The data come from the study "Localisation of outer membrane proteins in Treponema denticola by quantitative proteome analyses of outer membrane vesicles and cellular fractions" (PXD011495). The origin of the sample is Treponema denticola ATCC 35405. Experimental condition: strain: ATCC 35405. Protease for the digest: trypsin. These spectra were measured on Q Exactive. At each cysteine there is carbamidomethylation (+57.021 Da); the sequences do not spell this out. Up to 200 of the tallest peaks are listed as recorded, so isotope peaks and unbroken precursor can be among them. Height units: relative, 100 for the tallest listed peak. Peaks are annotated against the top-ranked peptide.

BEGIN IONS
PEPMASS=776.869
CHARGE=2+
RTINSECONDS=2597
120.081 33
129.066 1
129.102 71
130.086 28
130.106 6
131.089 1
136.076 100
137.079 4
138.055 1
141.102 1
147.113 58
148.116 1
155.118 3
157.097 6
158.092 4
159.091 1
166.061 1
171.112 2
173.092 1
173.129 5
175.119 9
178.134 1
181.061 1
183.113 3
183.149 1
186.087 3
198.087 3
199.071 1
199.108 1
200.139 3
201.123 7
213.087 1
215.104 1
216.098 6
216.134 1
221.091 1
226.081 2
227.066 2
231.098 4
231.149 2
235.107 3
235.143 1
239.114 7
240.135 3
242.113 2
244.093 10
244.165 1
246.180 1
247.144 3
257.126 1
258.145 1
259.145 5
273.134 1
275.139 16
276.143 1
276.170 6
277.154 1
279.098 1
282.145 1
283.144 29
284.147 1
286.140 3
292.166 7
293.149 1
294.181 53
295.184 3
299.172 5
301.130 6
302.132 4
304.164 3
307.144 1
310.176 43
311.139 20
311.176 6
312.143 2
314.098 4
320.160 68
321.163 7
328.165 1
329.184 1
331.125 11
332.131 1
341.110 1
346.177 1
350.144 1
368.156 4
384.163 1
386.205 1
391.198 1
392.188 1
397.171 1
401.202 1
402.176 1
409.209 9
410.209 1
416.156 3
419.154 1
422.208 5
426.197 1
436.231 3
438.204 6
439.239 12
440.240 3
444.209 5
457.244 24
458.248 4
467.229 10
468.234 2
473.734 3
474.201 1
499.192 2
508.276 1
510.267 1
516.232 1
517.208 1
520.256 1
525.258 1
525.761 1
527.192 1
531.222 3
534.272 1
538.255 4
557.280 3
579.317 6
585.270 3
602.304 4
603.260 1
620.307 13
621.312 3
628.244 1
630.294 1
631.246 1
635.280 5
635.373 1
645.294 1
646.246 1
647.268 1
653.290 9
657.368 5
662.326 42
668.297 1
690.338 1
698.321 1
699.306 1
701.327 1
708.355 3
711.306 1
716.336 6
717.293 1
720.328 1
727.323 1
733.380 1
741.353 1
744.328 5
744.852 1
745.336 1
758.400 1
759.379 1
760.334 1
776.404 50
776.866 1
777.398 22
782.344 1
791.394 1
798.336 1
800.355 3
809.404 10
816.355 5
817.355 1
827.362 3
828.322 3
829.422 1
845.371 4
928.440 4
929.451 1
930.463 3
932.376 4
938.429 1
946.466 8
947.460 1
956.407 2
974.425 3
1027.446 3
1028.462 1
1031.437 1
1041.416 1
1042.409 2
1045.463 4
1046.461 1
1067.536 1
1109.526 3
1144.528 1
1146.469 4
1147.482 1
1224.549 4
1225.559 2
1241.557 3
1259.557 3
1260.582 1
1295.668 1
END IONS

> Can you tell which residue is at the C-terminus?
That is lysine (K).

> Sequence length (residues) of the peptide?
The peptide is 13 residues long.

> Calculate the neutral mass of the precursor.
With 1.00728 as the proton mass, (m/z − 1.00728) × 2 = 1551.723 Da.

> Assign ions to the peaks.
* 120.081 = F immonium
* 129.102 = y_1-18
* 130.086 = y_1-17
* 130.106 = y_1-18 M+1
* 131.089 = y_1-17 M+1
* 136.076 = Y immonium
* 137.079 = Y immonium M+1
* 147.113 = y_1
* 148.116 = y_1 M+1
* 173.129 = a_2
* 183.113 = b_2-18
* 201.123 = b_2
* 276.170 = y_2-18
* 277.154 = y_2-17
* 286.140 = internal AVD
* 294.181 = y_2
* 295.184 = y_2 M+1
* 329.184 = b_3
* 331.125 = internal SQD
* 332.131 = internal SQD M+1
* 350.144 = internal HTE-18
* 368.156 = internal HTE
* 391.198 = y_3-18
* 401.202 = internal TEAV
* 402.176 = internal YHT
* 409.209 = y_3
* 410.209 = y_3 M+1
* 416.156 = internal DYH
* 426.197 = b_4-18
* 444.209 = b_4
* 473.734 = y_8^2
* 508.276 = y_4
* 517.208 = internal DYHT
* 531.222 = internal YHTE
* 579.317 = y_5
* 668.297 = y_11-17^2
* 690.338 = y_6-18
* 708.355 = y_6
* 716.336 = a_6
* 720.328 = y_12^2
* 744.328 = b_6
* 745.336 = b_6 M+1
* 776.866 = precursor^2
* 791.394 = y_7-18
* 809.404 = y_7
* 827.362 = b_7-18
* 845.371 = b_7
* 928.440 = y_8-18
* 929.451 = y_8-18 M+1
* 946.466 = y_8
* 956.407 = b_8-18
* 974.425 = b_8
* 1027.446 = b_9-18
* 1045.463 = b_9
* 1046.461 = b_9 M+1
* 1109.526 = y_9
* 1144.528 = b_10
* 1224.549 = y_10
* 1225.559 = y_10 M+1
* 1241.557 = b_11-18
* 1259.557 = b_11

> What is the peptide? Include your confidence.
LSQDYHTEAVDFK (confidence 99%)

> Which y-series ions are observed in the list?
y1, y2, y3, y4, y5, y6, y7, y8, y9, y10 and y12.

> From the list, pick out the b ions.
b2, b3, b4, b6, b7, b8, b9, b10 and b11.